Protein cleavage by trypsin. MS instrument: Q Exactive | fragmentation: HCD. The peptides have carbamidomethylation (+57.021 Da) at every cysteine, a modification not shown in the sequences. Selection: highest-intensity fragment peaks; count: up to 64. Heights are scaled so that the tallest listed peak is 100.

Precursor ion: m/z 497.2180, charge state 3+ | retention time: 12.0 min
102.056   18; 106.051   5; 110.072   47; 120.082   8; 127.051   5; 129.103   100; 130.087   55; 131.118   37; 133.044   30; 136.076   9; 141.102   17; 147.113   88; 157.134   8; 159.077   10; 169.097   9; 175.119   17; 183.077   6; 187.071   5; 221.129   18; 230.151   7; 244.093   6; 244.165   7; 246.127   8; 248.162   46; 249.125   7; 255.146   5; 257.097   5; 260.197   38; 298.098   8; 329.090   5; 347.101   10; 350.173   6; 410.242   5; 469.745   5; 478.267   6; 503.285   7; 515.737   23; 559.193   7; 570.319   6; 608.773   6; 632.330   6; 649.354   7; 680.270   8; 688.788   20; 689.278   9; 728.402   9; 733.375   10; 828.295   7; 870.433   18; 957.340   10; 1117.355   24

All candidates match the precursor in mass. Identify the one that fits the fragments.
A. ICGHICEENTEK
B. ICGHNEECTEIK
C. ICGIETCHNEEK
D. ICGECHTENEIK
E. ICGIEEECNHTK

The answer is D. The matched b and y ions number 4 for A, 4 for B, 3 for C, 9 for D and 4 for E.

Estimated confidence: very strong
Identified fragments: 129.10 is y1-H2O; 147.11 is y1; 130.09 is y1-NH3; 110.07 is imm. H; 260.20 is y2; 133.04 is imm. C(cam); 515.74 is y8(2+); 688.79 is y11(2+); 870.43 is y7; 102.06 is imm. E; 347.10 is internal-CGE; 733.38 is y6; 680.27 is y11-NH3(2+); 246.13 is a2; 503.29 is y4; 632.33 is y5; 608.77 is y10(2+); 329.09 is internal-CGE-H2O